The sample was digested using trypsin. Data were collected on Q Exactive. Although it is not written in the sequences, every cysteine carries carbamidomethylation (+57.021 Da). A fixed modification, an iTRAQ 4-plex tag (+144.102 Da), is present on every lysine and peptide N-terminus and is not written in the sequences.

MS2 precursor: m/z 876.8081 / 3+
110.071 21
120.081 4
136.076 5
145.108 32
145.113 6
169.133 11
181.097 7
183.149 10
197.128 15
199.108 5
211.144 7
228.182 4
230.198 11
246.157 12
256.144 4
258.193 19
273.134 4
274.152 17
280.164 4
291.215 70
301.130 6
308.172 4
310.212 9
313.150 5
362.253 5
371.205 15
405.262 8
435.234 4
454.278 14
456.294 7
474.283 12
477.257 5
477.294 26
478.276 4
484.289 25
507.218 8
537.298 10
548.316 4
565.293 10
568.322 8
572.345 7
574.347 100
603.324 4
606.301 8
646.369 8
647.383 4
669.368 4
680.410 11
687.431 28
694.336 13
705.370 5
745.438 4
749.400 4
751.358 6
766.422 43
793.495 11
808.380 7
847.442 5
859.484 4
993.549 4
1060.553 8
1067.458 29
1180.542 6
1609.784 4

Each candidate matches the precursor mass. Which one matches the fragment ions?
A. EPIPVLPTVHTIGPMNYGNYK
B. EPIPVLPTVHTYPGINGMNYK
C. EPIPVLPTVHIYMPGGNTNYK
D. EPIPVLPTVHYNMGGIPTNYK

The answer is D. The counts of b and y ions that match are 8 for A, 8 for B, 9 for C and 11 for D.

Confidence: firm
What each peak is: {"110.071": "immonium H", "136.076": "immonium Y", "145.108": "whole tag", "246.157": "a1", "274.152": "b1", "291.215": "y1", "310.212": "int(IPV)", "313.150": "int(PTN)", "371.205": "b2", "435.234": "int(PTVH)", "454.278": "y2", "456.294": "a3", "484.289": "b3", "568.322": "y3", "669.368": "y4", "680.410": "b5", "749.400": "y5-NH3", "766.422": "y5", "793.495": "b6", "993.549": "y8"}